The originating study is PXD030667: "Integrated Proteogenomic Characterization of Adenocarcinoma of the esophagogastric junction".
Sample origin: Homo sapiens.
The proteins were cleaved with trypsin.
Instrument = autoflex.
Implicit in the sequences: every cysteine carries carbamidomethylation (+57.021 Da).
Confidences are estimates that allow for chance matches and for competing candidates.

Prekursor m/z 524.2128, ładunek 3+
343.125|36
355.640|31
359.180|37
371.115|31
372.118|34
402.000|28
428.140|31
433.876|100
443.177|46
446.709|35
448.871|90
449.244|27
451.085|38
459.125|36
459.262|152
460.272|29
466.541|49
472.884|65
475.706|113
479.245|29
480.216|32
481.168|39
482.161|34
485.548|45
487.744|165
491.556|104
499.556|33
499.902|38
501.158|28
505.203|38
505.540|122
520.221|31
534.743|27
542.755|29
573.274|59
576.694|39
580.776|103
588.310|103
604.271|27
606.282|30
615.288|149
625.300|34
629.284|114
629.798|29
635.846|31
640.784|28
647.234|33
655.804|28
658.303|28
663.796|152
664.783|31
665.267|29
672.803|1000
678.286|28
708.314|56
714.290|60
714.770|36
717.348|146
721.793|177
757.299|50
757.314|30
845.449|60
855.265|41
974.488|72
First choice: GADS[+79.9663]GEEKEEGINR
Conf.: 0.99
Formula: C58H96N19O30P; Calculated monoisotopic mass: 1569.6308 Da; Share of listed intensity explained: 54%; Bond coverage: 8 of 13; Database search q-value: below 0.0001; Protein match: Protein PBDC1 (PBDC1, Q9BVG4); Protein positions: 194-207; Taxon: Homo sapiens; Precursor neutral mass: 1569.617 Da
Peak assignments:
459.26 → y4
588.31 → y5 +E
717.35 → y6 +E
359.18 → y6²⁺
845.45 → y7 +K
974.49 → y8 +E
487.74 → y8²⁺
580.78 → y10²⁺ +GE
721.79 → y12²⁺ +DS[+79.9663]
757.31 → y13²⁺ +A
479.25 → y8-NH3²⁺
615.29 → y11-H3PO4²⁺
672.80 → y12-H3PO4²⁺
708.31 → y13-H3PO4²⁺
443.18 → b9-H3PO4²⁺
576.69 → b11-NH3²⁺
491.56 → precursor-H3PO4³⁺